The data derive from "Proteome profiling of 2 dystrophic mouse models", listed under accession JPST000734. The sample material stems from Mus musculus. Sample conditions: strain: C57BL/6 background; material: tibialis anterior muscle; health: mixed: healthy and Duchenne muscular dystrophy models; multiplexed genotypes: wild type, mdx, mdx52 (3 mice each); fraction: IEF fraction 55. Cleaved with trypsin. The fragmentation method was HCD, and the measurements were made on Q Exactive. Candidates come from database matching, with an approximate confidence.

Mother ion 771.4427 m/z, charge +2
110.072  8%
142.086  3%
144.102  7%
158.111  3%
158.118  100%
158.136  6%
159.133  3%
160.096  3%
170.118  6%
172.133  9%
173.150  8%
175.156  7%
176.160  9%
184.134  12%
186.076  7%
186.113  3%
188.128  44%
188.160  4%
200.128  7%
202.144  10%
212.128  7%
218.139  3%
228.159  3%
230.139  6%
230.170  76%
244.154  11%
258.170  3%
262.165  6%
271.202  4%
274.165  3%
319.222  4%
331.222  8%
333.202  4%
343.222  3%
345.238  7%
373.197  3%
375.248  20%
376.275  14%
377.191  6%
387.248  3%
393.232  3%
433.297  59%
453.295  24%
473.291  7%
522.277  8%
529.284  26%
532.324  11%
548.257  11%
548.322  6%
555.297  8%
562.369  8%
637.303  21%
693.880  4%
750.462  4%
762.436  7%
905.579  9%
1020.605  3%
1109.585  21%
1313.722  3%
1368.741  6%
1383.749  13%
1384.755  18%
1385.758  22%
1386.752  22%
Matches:
1. [TMT6plex]-YEDK[TMT6plex]DGK[TMT6plex] (99%)
Formula: C60[13C]12H115N12[15N]3O21; Monoisotopic mass: 1540.8706 Da; Precursor error: +0.2 ppm; Share of listed intensity explained: 33%; Bond coverage: 6 of 6; From protein: Aflatoxin B1 aldehyde reductase member 2 (Akr7a2, Q8CG76); Position in protein: 247-253; Taxon: Mus musculus; Residues the ladder does not order: none
Interpreted peaks: intact tag 230.170, y2 433.297, y4^2 453.295, b3 637.303, b5 1109.585, y1 376.275, y4 905.579, b5^2 555.297, b2 522.277, prec-H2O^2 762.436, y3 548.322, b1 393.232, y5 1020.605